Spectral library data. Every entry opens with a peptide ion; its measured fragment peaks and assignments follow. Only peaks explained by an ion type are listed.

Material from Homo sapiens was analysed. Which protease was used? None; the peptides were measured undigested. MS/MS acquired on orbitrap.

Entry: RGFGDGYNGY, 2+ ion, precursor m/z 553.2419
87.056	18	Imm-N
88.040	3	Imm-D
120.081	12	Imm-F
136.076	100	Imm-Y
173.056	1	GD internal
182.082	46	y1
221.092	1	y2-18
239.103	23	y2
333.205	1	a3
335.136	2	y3-18
336.120	5	y3-17
361.196	4	b3
418.221	4	b4
533.246	33	b5
562.272	2	a6
572.257	1	b6-18
590.269	54	b6
725.336	33	a7
735.326	3	b7-18
753.333	35	b7
867.375	25	b8
896.401	6	a9
924.402	14	b9
Est. probability: 99%

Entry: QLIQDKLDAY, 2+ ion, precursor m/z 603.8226
84.044	16	Imm-Q-17
84.082	18	Imm-K-17
86.097	79	Imm-L/I
101.071	13	a1
136.076	100	Imm-Y
182.081	47	y1
214.155	21	a2
224.139	10	b2-18
235.107	16	y2-18
242.150	14	b2
253.118	11	y2
350.135	11	y3-18
580.313	3	b5-18
594.817	4	prec-18(2+)
724.356	4	y6
835.387	5	y7-17
852.413	10	y7
937.496	5	b8-17
965.502	7	y8
Est. probability: 99%

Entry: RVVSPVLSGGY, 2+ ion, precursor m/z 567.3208
86.097	88	Imm-L/I
136.076	85	Imm-Y
145.062	5	SG internal
169.134	4	PV-28 internal
173.129	4	LS-28 internal
182.082	100	y1
183.115	2	LS-18 internal
197.130	3	PV internal
201.125	6	LS internal
202.083	15	SGG internal
239.103	44	y2
256.173	2	b2
270.170	4	b5(2+)
278.113	1	y3-18
296.126	11	y3
315.168	2	LSGG internal
327.251	2	a3
355.246	5	b3
383.156	12	y4
410.755	1	b8-18(2+)
414.282	1	a4
424.265	5	b4-18
442.280	9	b4
496.241	5	y5
610.402	23	a6
638.398	81	b6
692.360	2	y7
723.487	35	a7
751.484	49	b7
810.518	14	a8
838.519	24	b8
867.540	6	a9
895.540	22	b9
924.561	6	a10
952.558	30	b10
Est. probability: 99%

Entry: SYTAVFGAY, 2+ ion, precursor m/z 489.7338
72.081	9	Imm-V
101.072	2	GA-28 internal
120.081	21	Imm-F
129.066	2	GA internal
136.076	65	Imm-Y
155.082	1	TA-18 internal
173.092	5	TA internal
182.081	100	y1
205.097	17	FG internal
223.108	33	a2
251.103	7	b2
253.119	17	y2
272.161	5	TAV internal
276.135	13	FGA internal
292.132	2	y3-18
310.140	2	y3
334.141	12	b3-18
352.152	6	b3
375.207	2	AVFG internal
405.177	17	b4-18
423.186	6	b4
457.209	5	y4
504.246	4	b5-18
708.332	2	b7-18
726.351	1	b7
779.376	2	b8-18
Est. probability: 99%